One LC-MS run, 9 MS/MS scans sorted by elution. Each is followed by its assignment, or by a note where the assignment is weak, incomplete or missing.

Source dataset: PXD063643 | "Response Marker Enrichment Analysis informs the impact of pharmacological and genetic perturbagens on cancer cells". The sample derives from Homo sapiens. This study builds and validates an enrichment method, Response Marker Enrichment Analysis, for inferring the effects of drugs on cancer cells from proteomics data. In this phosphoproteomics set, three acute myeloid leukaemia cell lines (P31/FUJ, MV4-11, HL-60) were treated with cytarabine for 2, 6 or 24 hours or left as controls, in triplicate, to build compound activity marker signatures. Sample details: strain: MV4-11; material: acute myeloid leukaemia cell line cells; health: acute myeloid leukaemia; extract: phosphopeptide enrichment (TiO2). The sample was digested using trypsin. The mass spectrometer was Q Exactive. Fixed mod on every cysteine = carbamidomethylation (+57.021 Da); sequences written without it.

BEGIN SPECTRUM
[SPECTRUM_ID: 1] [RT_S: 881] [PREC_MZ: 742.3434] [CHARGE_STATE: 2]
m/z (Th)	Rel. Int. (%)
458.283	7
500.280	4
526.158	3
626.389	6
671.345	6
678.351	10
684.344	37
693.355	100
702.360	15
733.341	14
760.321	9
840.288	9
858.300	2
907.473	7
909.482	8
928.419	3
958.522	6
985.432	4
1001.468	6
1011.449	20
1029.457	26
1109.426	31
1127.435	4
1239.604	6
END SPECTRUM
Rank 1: RS(ph)SDTSGSPATPLK (confidence 45%); else RSS(ph)DTSGSPATPLK (confidence 35%)
Localization is not certain.
Peak identities for the leading candidate: 626.389 y6; 958.522 y10; 526.158 b4; 858.300 b8; 1127.435 b11; 760.321 b8-H3PO4; 840.288 b8-H2O; 928.419 b10-H3PO4; 1029.457 b11-H3PO4; 1109.426 b11-H2O; 1239.604 b13-H3PO4; 693.355 precursor-H3PO4 2+; 733.341 precursor-H2O 2+

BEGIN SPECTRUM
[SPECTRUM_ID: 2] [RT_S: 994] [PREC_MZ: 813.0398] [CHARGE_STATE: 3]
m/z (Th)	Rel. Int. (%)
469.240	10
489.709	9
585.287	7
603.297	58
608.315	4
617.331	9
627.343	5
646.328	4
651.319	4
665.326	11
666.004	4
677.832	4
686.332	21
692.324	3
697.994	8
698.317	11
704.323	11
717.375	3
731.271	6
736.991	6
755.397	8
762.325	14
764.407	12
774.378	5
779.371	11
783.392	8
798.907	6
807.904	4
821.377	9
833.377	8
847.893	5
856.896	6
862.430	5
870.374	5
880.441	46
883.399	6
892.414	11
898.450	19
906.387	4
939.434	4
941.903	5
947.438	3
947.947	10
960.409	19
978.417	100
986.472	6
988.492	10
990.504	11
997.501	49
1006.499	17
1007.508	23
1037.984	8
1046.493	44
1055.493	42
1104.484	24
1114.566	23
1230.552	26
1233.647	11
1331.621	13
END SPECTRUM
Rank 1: TKPTQAAGPSS(ph)PQKPPT(ph)PEETK (confidence 85%); else TKPTQAAGPS(ph)SPQKPPT(ph)PEETK (confidence 15%)
Localization is not certain.
Explained intensity: 55%
Bond coverage: 7 of 21
Peak identities for the leading candidate: 603.297 y5; 978.417 y8; 489.709 y8 2+; 870.374 y15 2+; 1104.484 y20 2+; 627.343 b6; 755.397 b8; 1331.621 b13; 585.287 y5-H2O; 686.332 y6-H3PO4; 783.392 y7-H3PO4; 880.441 y8-H3PO4; 960.409 y8-H2O; 1233.647 y11-H3PO4; 617.331 y11-H3PO4 2+; 821.377 y15-H3PO4 2+; 856.896 y16-H3PO4 2+; 892.414 y17-H3PO4 2+; 1055.493 y20-H3PO4 2+; 1046.493 b20-H3PO4 2+; 469.240 int(PTQAA)

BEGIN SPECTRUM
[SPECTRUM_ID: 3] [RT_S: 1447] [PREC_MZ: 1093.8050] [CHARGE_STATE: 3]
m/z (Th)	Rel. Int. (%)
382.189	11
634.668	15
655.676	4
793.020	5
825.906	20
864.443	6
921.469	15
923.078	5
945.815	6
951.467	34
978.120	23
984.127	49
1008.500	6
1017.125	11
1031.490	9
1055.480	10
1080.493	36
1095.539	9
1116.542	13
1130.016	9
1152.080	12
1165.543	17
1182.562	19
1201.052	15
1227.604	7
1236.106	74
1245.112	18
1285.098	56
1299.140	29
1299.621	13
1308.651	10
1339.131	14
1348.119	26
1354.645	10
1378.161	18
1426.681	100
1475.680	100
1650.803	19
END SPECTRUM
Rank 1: CAPSAGS(ph)PAAAVGRES(ph)PGAAATSSSGPQAQQHR (confidence 85%)
Explained intensity: 56%
Bond coverage: 12 of 32
Peak identities: 864.443 y7; 921.469 y8; 1008.500 y9; 1095.539 y10; 1182.562 y11; 1354.645 y13; 1650.803 y17; 825.906 y17 2+; 1080.493 y21 2+; 1130.016 y22 2+; 1165.543 y23 2+; 1201.052 y24 2+; 1285.098 y26 2+; 1031.490 y21-H3PO4 2+; 1116.542 y23-H3PO4 2+; 1152.080 y24-H3PO4 2+; 1236.106 y26-H3PO4 2+; 1348.119 y28-H3PO4 2+; 1475.680 y31-H3PO4 2+

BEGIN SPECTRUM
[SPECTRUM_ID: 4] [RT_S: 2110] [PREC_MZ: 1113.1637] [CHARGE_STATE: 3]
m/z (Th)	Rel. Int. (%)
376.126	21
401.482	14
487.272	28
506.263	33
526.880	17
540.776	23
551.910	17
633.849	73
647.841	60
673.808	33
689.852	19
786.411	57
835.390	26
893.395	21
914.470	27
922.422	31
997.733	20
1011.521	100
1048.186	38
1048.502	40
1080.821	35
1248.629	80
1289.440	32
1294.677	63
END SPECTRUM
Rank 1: VESGDPSLHPPPS(ph)PGTPSATPAS(ph)PPASATPSQR (confidence 25%); else VESGDPSLHPPPSPGT(ph)PSATPAS(ph)PPASATPSQR (confidence 15%); else VESGDPSLHPPPSPGTPSAT(ph)PAS(ph)PPASATPSQR (confidence 10%); else VESGDPSLHPPPSPGTPS(ph)ATPAS(ph)PPASATPSQR (confidence 5%)
Localization is not certain.
Peak identities for the leading candidate: 914.470 y9; 1011.521 y10; 506.263 y10 2+; 673.808 y13 2+; 922.422 b9; 540.776 y11-H3PO4 2+; 1248.629 y13-H3PO4

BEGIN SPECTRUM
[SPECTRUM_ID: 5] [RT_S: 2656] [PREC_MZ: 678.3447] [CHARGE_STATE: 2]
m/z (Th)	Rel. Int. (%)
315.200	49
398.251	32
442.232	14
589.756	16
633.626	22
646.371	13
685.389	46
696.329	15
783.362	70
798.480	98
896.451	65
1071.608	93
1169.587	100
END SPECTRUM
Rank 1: SVSSVLSSLT(ph)PAK (confidence 65%); else SVSSVLSS(ph)LTPAK (confidence 20%)
Localization is not certain.
Peak identities for the leading candidate: 315.200 y3; 696.329 y6; 783.362 y7; 896.451 y8; 1169.587 y11; 685.389 y7-H3PO4; 798.480 y8-H3PO4; 1071.608 y11-H3PO4; 442.232 b5-H2O

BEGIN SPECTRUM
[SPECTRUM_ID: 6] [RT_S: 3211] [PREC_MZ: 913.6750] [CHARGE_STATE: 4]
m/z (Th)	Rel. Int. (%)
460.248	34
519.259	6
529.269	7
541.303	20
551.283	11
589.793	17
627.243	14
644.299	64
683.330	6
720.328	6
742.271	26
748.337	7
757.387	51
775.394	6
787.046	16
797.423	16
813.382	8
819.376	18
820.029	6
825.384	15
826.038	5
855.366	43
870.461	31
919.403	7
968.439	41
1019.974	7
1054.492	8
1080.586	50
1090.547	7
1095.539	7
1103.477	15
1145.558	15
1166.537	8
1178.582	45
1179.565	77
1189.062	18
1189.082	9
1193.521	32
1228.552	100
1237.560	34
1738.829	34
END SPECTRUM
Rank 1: LHHS(ph)LSFSGFPSGHHQPPGGLESPLLLDS(ph)PTSR (confidence 35%); else LHHSLS(ph)FSGFPSGHHQPPGGLESPLLLDS(ph)PTSR (confidence 25%); else LHHSLSFS(ph)GFPSGHHQPPGGLESPLLLDS(ph)PTSR (confidence 25%)
Localization is not certain.
Peak identities for the leading candidate: 460.248 y4; 627.243 y5; 742.271 y6; 855.366 y7; 968.439 y8; 1178.582 y10; 589.793 y10 2+; 1193.521 b10; 1237.560 b23 2+; 825.384 b23 3+; 529.269 y5-H3PO4; 644.299 y6-H3PO4; 757.387 y7-H3PO4; 870.461 y8-H3PO4; 1080.586 y10-H3PO4; 1095.539 b10-H3PO4; 1738.829 b16-H3PO4; 1228.552 b23-H2O 2+; 551.283 int(PPGGLE)

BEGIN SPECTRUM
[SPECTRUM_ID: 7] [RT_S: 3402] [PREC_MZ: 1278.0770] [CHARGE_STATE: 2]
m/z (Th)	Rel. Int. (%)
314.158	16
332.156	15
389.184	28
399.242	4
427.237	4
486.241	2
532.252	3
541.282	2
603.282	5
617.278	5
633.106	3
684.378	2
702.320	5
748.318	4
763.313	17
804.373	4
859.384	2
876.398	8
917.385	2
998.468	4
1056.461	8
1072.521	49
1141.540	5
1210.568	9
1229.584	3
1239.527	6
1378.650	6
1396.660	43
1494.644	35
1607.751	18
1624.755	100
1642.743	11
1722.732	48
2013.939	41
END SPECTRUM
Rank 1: VMTIPYQPMPASS(ph)PVICAGGQDR (confidence 90%)
Explained intensity: 73%
Bond coverage: 8 of 22
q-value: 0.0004
Peak identities: 532.252 y5; 603.282 y6; 763.313 y7; 876.398 y8; 1072.521 y10; 1239.527 y11; 1494.644 y14; 1722.732 y16; 859.384 y8-NH3; 1396.660 y14-H3PO4; 1624.755 y16-H3PO4; 917.385 y17-NH3 2+; 314.158 b3-H2O; 427.237 b4-H2O; 1141.540 b10-NH3; 389.184 int(PYQ); 541.282 int(PVICA); 617.278 int(PYQPM)

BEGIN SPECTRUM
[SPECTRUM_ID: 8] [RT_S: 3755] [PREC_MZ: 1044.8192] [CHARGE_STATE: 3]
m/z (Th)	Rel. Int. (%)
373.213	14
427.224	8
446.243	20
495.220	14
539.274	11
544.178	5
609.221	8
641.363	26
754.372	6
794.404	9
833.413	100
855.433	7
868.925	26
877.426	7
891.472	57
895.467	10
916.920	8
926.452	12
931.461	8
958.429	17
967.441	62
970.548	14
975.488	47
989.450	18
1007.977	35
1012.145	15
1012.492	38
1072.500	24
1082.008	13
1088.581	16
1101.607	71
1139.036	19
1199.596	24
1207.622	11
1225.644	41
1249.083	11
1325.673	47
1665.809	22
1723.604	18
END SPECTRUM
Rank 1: TPLDLFAHFGPEPGDHSDPLPPSAPS(ph)PTR (confidence 70%); else TPLDLFAHFGPEPGDHSDPLPPS(ph)APSPTR (confidence 15%)
Localization is not certain.
Peak identities for the leading candidate: 373.213 y3; 989.450 y9; 495.220 y9 2+; 1199.596 y11; 427.224 b4; 895.467 b8; 1325.673 b12; 967.441 b18 2+; 1072.500 b20 2+; 794.404 y8-H3PO4; 891.472 y9-H3PO4; 446.243 y9-H3PO4 2+; 1101.607 y11-H3PO4; 855.433 y17-H3PO4 2+; 1139.036 y22-H3PO4 2+; 958.429 b18-H2O 2+; 1012.145 precursor-H3PO4 3+

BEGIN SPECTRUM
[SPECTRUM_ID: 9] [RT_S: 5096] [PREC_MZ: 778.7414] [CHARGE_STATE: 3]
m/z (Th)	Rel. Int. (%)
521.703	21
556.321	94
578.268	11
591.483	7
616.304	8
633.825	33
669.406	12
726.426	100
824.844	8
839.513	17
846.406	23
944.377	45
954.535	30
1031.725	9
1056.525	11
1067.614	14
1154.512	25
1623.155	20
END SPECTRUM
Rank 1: T(ph)PDSPPTPAPLLLDLGIPVGQR (confidence 45%); else TPDS(ph)PPTPAPLLLDLGIPVGQR (confidence 25%); else TPDSPPT(ph)PAPLLLDLGIPVGQR (confidence 20%)
Localization is not certain.
Peak identities for the leading candidate: 556.321 y5; 669.406 y6; 726.426 y7; 839.513 y8; 954.535 y9; 1067.614 y10; 944.377 b9; 1154.512 b11; 846.406 b9-H3PO4; 1056.525 b11-H3PO4